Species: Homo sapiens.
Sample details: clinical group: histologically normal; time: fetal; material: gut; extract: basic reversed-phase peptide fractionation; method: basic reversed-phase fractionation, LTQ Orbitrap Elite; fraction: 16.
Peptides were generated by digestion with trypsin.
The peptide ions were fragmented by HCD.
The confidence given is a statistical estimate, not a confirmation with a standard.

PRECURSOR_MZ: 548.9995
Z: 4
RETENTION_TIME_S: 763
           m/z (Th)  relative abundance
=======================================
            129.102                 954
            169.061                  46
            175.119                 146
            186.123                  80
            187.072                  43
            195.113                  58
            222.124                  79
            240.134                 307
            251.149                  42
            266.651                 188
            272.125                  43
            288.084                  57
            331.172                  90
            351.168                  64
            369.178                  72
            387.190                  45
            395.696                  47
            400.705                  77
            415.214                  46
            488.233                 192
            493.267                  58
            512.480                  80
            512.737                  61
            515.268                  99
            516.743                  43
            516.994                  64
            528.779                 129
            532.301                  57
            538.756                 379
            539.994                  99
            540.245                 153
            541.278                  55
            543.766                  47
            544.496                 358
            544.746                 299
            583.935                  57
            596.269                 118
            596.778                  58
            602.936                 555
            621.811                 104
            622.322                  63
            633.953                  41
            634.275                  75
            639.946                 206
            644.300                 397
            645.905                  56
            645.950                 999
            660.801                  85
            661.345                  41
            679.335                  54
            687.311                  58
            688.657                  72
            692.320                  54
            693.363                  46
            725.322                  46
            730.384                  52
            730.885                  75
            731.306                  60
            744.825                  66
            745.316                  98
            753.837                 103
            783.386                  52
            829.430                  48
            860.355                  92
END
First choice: EKEGSRGEEDTGQEEGGSRR (99%)
Molecular formula: C83H137N31O39 | Precursor mass error: -0.0 ppm | Bonds covered: 14 of 19 | Measured neutral mass: 2191.969 Da | Order not fixed by the main ion series: S5-R6, G12-Q13, G16-R19
Identified fragments: 169.061 EG-H2O internal, 175.119 y1, 187.072 EG internal, 240.134 b2-H2O, 266.651 y5 2+, 331.172 y6 2+, 369.178 b3-H2O, 387.190 b3, 395.696 y7 2+, 488.233 y9 2+, 515.268 y5-NH3, 516.743 y19 4+, 516.994 y19 4+ isotope, 532.301 y5, 538.756 y10 2+, 544.496 p-H2O 4+, 544.746 p-NH3 4+, 583.935 y16 3+, 596.269 y11 2+, 602.936 y17 3+, 644.300 y6-NH3, 645.950 y18 3+, 660.801 y12 2+, 661.345 y6, 688.657 y19 3+, 725.322 y13 2+, 744.825 y14-H2O 2+, 745.316 y14-NH3 2+, 753.837 y14 2+